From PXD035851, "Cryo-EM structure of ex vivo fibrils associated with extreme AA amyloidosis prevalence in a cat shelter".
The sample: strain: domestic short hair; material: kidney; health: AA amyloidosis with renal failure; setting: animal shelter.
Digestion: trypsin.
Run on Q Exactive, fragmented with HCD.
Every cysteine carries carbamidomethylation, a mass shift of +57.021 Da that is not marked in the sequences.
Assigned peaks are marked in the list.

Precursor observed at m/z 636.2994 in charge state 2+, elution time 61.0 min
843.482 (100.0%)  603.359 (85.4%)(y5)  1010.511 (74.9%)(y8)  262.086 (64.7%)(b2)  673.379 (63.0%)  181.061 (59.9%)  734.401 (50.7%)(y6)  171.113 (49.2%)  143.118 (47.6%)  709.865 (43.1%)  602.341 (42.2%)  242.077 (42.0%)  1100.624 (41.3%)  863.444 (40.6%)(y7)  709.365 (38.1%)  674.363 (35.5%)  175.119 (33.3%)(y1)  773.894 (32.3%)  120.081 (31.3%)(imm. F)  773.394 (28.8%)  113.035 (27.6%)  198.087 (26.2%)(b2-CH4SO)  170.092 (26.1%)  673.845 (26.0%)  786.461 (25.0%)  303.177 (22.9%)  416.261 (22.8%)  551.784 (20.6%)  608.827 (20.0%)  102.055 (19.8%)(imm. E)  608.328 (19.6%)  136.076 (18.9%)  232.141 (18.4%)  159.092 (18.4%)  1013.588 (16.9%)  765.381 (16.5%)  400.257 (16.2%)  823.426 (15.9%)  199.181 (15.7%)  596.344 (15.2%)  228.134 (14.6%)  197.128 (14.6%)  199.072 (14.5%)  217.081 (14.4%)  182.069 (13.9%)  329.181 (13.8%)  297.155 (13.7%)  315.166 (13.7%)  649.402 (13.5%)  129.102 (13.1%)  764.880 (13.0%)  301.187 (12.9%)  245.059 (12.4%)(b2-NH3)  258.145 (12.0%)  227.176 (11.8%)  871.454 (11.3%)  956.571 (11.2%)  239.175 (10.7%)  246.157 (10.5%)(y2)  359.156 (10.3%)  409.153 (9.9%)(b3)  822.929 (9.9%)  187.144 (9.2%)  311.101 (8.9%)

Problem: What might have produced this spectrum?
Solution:
#1 NM(+15.99)FEMPFLAR [secure]